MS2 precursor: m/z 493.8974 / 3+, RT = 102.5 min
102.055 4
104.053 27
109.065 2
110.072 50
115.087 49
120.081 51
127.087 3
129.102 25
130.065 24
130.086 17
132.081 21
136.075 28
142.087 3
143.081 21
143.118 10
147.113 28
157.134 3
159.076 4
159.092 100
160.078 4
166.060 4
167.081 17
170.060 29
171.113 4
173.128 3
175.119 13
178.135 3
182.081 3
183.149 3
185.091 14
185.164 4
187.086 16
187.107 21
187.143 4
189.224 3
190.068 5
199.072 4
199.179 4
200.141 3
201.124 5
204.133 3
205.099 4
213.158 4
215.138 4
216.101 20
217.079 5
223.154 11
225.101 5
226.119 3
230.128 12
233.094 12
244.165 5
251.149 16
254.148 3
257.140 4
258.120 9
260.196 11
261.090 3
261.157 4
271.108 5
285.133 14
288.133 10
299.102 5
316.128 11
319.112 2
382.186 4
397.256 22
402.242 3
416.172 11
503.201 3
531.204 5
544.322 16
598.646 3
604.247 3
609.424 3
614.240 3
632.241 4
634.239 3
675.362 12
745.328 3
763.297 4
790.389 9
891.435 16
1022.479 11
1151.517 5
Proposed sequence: AAWEMTDMFHLK (0.99)
PTMs: none
Cleavages seen: 10 of 11
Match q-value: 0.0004
Measured neutral mass: 1478.670 Da
Assignments: imm. W (159.092), imm. F (120.081), imm. H (110.072), a2 (115.087), y1 (147.113), imm. M (104.053), y1-H2O (129.102), y3 (397.256), b2 (143.081), y1-NH3 (130.086), y7 (891.435), y4 (544.322), internal HL (251.149), internal FH (285.133), y5 (675.362), internal MT (233.094), y8 (1022.479), internal WE (316.128), y2 (260.196), internal MFH (416.172), internal HL-CO (223.154), internal WE-CO (288.133), y6 (790.389), y9 (1151.517), internal TD (217.079), internal DMFH (531.204), internal TD-H2O (199.072), imm. E (102.055), internal MT-CO (205.099), internal FH-CO (257.140), internal EM (261.090)

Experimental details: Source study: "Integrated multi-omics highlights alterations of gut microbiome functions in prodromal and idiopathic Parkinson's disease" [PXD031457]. Recorded for this sample: organism: human gut metagenome; material: feces. Proteins were cut into peptides with trypsin. Instrument: Q Exactive HF.